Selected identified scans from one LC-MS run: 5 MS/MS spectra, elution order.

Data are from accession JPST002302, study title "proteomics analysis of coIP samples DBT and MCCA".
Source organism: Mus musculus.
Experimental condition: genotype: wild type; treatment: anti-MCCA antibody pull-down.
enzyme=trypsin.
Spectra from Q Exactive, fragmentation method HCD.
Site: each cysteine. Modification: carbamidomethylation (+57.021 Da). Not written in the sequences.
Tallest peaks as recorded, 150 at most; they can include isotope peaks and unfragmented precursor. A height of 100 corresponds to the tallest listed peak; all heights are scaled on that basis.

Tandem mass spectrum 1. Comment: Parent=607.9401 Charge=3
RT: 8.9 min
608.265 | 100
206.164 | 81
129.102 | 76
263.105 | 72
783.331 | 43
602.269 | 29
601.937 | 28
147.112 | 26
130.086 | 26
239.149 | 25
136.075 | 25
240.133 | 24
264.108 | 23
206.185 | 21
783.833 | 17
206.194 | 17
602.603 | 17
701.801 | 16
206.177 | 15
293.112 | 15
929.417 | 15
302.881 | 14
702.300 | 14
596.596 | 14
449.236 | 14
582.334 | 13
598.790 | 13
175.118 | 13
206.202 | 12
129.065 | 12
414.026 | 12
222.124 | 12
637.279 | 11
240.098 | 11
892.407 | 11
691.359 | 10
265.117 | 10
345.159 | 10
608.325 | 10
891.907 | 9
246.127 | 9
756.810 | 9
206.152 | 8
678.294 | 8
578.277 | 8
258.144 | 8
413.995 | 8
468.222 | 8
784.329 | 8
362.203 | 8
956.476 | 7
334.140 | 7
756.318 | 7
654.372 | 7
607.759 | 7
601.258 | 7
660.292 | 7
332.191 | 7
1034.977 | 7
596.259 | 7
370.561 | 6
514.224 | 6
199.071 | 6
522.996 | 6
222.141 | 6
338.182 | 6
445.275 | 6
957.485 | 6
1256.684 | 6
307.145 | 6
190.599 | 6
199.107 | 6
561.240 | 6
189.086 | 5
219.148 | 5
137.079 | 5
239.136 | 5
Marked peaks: 147.112 [y1], 362.203 [y3], 449.236 [y4], 578.277 [y5], 691.359 [y6], 929.417 [y8], 637.279 [y11++], 701.801 [y12++], 783.331 [y13++], 129.102 [y1-H2O], 130.086 [y1-NH3], 258.144 [y2-NH3], 239.149 [b2-H2O], 240.133 [b2-NH3], 660.292 [b5-H2O], 678.294 [b11-H2O++], 601.937 [parent-H2O+++], 136.075 [immonium Y], 137.079 [immonium Y isotope], 602.269 [parent-H2O+++ isotope], 602.603 [parent-H2O+++ 2nd isotope], 702.300 [y12++ isotope], 783.833 [y13++ isotope], 784.329 [y13++ 2nd isotope]
Candidates:
1) QKYEESQSELESSQK, carrying a sodium ion in place of a proton (+21.982 Da) at an undetermined site 0.90

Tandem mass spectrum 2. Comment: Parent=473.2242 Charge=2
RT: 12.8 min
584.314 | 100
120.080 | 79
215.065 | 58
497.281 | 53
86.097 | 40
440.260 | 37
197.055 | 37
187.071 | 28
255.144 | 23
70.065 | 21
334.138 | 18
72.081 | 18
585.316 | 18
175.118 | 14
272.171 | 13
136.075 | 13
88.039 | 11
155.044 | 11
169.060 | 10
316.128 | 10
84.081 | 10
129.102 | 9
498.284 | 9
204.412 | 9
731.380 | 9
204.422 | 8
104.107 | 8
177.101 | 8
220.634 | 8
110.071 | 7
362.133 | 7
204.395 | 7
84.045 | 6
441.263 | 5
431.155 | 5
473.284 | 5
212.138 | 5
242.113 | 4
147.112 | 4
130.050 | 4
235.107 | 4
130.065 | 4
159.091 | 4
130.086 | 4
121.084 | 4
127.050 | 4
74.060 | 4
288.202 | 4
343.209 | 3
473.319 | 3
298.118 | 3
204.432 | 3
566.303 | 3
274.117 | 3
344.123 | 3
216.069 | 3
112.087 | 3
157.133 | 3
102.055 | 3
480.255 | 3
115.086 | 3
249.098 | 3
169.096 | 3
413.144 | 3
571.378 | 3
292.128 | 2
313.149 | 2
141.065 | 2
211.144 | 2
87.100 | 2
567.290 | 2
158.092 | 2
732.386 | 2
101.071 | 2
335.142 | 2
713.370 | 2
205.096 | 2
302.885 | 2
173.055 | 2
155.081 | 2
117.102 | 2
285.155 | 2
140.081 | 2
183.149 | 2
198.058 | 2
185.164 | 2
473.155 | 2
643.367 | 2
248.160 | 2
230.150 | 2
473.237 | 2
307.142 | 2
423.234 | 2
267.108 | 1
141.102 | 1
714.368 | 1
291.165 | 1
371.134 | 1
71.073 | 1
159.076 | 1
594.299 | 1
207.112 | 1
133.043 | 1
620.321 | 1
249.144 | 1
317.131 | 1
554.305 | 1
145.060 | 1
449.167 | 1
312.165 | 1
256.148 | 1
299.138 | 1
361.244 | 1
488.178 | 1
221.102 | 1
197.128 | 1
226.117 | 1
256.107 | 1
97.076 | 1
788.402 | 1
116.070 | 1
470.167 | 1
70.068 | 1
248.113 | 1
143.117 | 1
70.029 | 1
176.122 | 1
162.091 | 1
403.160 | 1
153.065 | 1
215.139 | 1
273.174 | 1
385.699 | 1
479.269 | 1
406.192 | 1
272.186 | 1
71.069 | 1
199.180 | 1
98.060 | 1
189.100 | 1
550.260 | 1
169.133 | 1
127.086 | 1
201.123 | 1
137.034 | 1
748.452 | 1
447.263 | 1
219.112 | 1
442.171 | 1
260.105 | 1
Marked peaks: 175.118 [y1], 272.171 [y2], 343.209 [y3], 440.260 [y4], 220.634 [y4++], 497.281 [y5], 249.144 [y5++], 584.314 [y6], 731.380 [y7], 788.402 [y8], 215.065 [b2], 362.133 [b3], 449.167 [b4], 158.092 [y1-NH3], 255.144 [y2-NH3], 423.234 [y4-NH3], 480.255 [y5-NH3], 566.303 [y6-H2O], 567.290 [y6-NH3], 713.370 [y7-H2O], 385.699 [y8-H2O++], 197.055 [b2-H2O], 344.123 [b3-H2O], 431.155 [b4-H2O], 488.178 [b5-H2O], 130.050 [a1], 187.071 [a2], 334.138 [a3], 127.050 [int SG-H2O], 127.086 [int GP-CO], 141.102 [int PA-CO], 145.060 [int SG], 155.081 [int GP], 169.096 [int PA], 177.101 [int GF-CO], 205.096 [int GF], 207.112 [int FS-CO], 226.117 [int GPA], 235.107 [int FS], 242.113 [int SGP], 274.117 [int GFS-H2O], 292.128 [int GFS], 313.149 [int SGPA], 70.065 [immonium P], 88.039 [immonium D], 112.087 [immonium R-NH3], 120.080 [immonium F], 71.069 [immonium P isotope], 121.084 [immonium F isotope], 176.122 [y1 isotope], 198.058 [b2-H2O isotope], 216.069 [b2 isotope], 256.148 [y2-NH3 isotope], 273.174 [y2 isotope], 335.142 [a3 isotope], 441.263 [y4 isotope], 498.284 [y5 isotope], 585.316 [y6 isotope], 714.368 [y7-H2O isotope], 732.386 [y7 isotope]
Candidates:
1) [+42.0106]-DGFSGPAPR 0.85
2) anything else 0.15
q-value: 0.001

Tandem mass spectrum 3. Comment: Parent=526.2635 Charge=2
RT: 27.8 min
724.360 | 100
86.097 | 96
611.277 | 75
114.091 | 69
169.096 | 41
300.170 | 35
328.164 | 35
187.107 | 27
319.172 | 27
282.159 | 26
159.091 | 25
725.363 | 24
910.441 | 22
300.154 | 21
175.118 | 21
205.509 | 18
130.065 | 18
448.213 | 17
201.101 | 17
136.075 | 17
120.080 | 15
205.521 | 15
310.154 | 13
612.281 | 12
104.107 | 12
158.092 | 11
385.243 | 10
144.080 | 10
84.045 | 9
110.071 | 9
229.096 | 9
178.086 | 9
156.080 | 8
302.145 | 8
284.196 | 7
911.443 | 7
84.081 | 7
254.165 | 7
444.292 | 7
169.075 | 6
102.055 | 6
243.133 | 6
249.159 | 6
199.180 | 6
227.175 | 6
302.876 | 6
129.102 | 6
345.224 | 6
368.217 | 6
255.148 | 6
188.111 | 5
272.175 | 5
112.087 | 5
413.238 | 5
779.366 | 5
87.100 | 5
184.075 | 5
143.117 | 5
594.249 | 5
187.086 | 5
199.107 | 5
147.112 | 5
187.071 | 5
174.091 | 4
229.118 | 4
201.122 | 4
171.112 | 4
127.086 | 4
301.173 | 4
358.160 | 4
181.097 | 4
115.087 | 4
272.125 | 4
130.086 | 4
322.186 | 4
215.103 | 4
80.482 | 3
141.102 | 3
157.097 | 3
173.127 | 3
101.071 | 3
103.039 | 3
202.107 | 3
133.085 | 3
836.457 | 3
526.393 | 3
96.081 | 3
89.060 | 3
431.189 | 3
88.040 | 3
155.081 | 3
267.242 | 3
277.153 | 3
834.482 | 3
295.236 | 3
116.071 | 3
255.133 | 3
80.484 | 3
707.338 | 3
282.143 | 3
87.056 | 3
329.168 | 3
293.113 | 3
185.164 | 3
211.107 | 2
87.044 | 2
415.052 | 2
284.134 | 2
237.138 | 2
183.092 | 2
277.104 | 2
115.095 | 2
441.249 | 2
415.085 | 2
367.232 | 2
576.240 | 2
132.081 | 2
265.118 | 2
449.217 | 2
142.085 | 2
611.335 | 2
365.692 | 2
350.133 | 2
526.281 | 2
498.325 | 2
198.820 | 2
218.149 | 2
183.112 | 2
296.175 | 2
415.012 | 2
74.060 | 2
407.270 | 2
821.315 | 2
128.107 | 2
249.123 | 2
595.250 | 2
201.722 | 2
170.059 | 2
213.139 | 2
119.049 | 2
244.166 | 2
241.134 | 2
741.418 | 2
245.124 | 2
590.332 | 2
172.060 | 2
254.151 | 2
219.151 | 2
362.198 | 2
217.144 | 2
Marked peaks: 175.118 [y1], 319.172 [y3], 448.213 [y4], 611.277 [y5], 724.360 [y6], 910.441 [y7], 142.085 [b1], 328.164 [b2], 441.249 [b3], 158.092 [y1-NH3], 245.124 [y2-NH3], 302.145 [y3-NH3], 431.189 [y4-NH3], 594.249 [y5-NH3], 707.338 [y6-NH3], 310.154 [b2-H2O], 114.091 [a1], 300.170 [a2], 187.071 [int EG], 249.159 [int LY-CO], 265.118 [int YE-CO], 277.153 [int LY], 293.113 [int YE], 350.133 [int YEG], 84.045 [immonium E-H2O], 86.097 [immonium L/I], 102.055 [immonium E], 112.087 [immonium R-NH3], 136.075 [immonium Y], 159.091 [immonium W], 87.100 [immonium L/I isotope], 115.095 [a1 isotope], 301.173 [a2 isotope], 329.168 [b2 isotope], 449.217 [y4 isotope], 595.250 [y5-NH3 isotope], 612.281 [y5 isotope], 725.363 [y6 isotope], 911.443 [y7 isotope]
Candidates:
1) [+42.0106]-VWLYEGSR 0.85
2) anything else 0.15
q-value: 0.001

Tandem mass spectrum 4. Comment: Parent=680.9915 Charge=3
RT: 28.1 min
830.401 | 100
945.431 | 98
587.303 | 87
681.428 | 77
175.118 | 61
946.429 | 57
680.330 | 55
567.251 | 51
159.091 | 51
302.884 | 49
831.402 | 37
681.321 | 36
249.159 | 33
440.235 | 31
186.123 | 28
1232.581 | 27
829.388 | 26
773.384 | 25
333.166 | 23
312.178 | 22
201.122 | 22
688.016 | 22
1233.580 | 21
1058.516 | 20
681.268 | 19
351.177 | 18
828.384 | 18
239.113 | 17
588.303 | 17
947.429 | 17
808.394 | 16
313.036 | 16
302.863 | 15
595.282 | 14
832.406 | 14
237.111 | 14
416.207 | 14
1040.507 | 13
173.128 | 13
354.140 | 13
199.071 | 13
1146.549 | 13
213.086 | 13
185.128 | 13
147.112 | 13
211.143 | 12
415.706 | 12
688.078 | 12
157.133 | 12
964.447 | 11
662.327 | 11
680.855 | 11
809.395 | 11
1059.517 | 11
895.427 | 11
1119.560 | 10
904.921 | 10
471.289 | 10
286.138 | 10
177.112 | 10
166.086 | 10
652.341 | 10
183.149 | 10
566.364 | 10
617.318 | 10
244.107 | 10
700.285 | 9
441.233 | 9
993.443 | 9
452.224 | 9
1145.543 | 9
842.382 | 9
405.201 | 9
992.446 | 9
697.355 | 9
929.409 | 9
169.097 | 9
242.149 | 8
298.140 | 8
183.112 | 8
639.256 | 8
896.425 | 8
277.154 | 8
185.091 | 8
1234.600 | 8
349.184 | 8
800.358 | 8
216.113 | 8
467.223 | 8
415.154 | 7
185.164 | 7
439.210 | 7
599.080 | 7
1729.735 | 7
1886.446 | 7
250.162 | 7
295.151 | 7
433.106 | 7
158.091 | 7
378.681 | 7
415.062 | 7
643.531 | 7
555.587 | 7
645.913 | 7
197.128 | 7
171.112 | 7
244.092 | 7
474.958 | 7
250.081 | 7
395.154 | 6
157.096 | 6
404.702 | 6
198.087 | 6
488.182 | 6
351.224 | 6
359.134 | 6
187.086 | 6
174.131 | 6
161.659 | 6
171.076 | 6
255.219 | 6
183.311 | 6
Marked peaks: 175.118 [y1], 312.178 [y2], 440.235 [y3], 587.303 [y4], 773.384 [y5], 830.401 [y6], 415.706 [y6++], 945.431 [y7], 1058.516 [y8], 1145.543 [y9], 1232.581 [y10], 351.177 [b3], 452.224 [b4], 567.251 [b5], 808.394 [b7], 404.702 [b7++], 895.427 [b8], 158.091 [y1-NH3], 295.151 [y2-NH3], 378.681 [y5-NH3++], 1040.507 [y8-H2O], 904.921 [y15-H2O++], 333.166 [b3-H2O], 662.327 [b6-H2O], 439.210 [b8-H2O++], 964.447 [b9-H2O], 186.123 [a2], 173.128 [int SL-CO], 183.112 [int SL-H2O], 201.122 [int SL], 216.113 [int GW-CO], 239.113 [int HT], 242.149 [int IQ], 244.107 [int GW], 286.138 [int LDG], 354.140 [int HTD], 359.134 [int DGW], 467.223 [int HTDI], 159.091 [immonium W], 405.201 [b7++ isotope], 416.207 [y6++ isotope], 588.303 [y4 isotope], 809.395 [b7 isotope], 831.402 [y6 isotope], 832.406 [y6 2nd isotope], 896.425 [b8 isotope], 946.429 [y7 isotope], 947.429 [y7 2nd isotope], 1059.517 [y8 isotope], 1146.549 [y9 isotope], 1233.580 [y10 isotope]
Candidates:
1) NVHTDIQSSLDGWFQHR via the M+1 peak 0.99
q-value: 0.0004

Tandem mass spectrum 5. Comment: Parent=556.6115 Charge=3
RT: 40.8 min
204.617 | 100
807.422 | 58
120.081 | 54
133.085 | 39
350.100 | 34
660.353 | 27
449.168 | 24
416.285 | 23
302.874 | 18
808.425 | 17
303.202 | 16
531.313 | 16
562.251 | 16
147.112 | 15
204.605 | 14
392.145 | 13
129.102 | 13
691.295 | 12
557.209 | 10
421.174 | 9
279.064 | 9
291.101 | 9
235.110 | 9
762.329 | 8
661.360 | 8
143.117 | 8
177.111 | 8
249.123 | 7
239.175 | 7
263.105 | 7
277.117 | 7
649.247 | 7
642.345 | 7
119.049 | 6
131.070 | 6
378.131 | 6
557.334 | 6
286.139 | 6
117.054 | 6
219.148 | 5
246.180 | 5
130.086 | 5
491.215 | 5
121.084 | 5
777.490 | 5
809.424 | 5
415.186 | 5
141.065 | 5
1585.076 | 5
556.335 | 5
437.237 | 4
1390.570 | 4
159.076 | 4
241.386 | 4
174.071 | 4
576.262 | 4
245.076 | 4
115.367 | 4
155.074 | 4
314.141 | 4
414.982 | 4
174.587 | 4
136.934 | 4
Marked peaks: 147.112 [y1], 246.180 [y2], 303.202 [y3], 416.285 [y4], 531.313 [y5], 660.353 [y6], 807.422 [y7], 350.100 [b3], 449.168 [b4], 562.251 [b5], 691.295 [b6], 762.329 [b7], 129.102 [y1-H2O], 130.086 [y1-NH3], 642.345 [y6-H2O], 159.076 [a2], 421.174 [a4], 235.110 [int M[+31.9898]V-CO], 245.076 [int ED], 249.123 [int FE-CO], 263.105 [int M[+31.9898]V], 277.117 [int FE], 279.064 [int DM[+31.9898]], 286.139 [int DLG], 378.131 [int DM[+31.9898]V], 392.145 [int FED], 491.215 [int DM[+31.9898]VI], 120.081 [immonium F], 121.084 [immonium F isotope], 661.360 [y6 isotope], 808.425 [y7 isotope], 809.424 [y7 2nd isotope]
Candidates:
1) ADM[+31.9898]VIEAVFEDLGVK 0.85
2) anything else 0.15
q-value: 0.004